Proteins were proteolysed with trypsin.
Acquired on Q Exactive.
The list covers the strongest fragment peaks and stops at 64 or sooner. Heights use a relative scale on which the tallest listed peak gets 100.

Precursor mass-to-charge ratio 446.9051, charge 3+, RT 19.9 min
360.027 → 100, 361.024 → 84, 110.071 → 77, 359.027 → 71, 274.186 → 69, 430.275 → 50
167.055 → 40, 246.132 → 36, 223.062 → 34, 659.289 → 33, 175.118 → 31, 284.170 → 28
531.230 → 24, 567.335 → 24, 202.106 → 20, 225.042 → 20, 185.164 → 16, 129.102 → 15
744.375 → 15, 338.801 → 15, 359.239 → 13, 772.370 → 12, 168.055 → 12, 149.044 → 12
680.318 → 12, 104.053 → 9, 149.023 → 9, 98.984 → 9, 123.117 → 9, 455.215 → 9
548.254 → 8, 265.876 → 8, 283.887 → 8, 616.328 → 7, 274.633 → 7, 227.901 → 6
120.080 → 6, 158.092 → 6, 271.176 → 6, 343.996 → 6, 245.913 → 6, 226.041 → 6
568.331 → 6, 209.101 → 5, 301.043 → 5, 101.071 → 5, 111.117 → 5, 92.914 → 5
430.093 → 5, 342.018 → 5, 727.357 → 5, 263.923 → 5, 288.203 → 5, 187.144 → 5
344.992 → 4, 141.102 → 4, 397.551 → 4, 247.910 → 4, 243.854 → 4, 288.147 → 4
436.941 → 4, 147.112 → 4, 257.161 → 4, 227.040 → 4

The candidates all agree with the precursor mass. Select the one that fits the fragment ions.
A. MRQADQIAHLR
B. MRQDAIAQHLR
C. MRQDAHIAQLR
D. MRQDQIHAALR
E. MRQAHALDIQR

Candidate D, MRQDQIHAALR. Tally of matched b and y ions: 3 for A, 4 for B, 4 for C, 11 for D and 2 for E.

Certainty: 99%
Assignments: {"y1 +R": 175.118, "y2 +L": 288.203, "y3 +A": 359.239, "y4 +A": 430.275, "y5 +H": 567.335, "y5 2+": 284.170, "b2 +MR": 288.147, "b4 +QD": 531.230, "b5 +Q": 659.289, "b6 +I": 772.370, "b7 2+ +H": 455.215, "y1-NH3": 158.092, "y2-NH3": 271.176, "a6": 744.375, "imm(Q)": 101.071, "imm(M)": 104.053, "imm(H)": 110.071}